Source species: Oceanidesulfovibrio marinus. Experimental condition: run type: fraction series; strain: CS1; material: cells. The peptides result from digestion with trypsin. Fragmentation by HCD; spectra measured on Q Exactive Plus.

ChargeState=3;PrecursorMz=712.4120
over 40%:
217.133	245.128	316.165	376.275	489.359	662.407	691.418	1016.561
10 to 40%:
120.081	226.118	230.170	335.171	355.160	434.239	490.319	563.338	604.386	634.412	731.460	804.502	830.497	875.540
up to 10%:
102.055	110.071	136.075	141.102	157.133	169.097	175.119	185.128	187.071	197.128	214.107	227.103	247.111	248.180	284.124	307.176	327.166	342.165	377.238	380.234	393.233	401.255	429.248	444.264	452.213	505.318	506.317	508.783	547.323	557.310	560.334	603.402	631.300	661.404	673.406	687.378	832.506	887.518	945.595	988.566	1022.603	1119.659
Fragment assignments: 376.275 y1 +K(tmt); 489.359 y2 +I; 604.386 y3 +D; 691.418 y4 +S; 804.502 y5 +L; 875.540 y6 +A; 1022.603 y7 +F; 1119.659 y8 +P; 560.334 y8++; 393.233 b1 +(tmt)-Y; 506.317 b2 +L; 563.338 b3 +G; 662.407 b4 +V; 830.497 b6 +PA; 887.518 b7 +G; 1016.561 b8 +E; 673.406 y4-H2O; 634.412 a4; 988.566 a8; 141.102 internal PA-CO; 157.133 internal AL-CO; 169.097 internal PA; 185.128 internal AL; 187.071 internal GE; 197.128 internal VP; 217.133 internal PF-CO; 226.118 internal PAG; 227.103 internal EP; 245.128 internal PF; 284.124 internal GEP; 316.165 internal PFA; 355.160 internal PAGE; 429.248 internal PFAL; 452.213 internal PAGEP; 102.055 Imm-E; 120.081 Imm-F; 136.075 Imm-Y; 230.170 tag ion
Rank 1: (tmt)-YLGVPAGEPFALSDIK(tmt) (99%)
Modifications: a TMT 6/10/11-plex tag on the N-terminus and a TMT 6/10/11-plex tag on K16; Molecular formula: C95[13C]8H161N19[15N]2O27; Mass error: +2.9 ppm; Explained intensity: 84%; Bonds covered: 14 of 15; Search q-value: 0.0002; Source protein: TlpA family protein disulfide reductase (DQK91_14320, A0A6P1ZEX2); Stretches of unproven order: P5-A6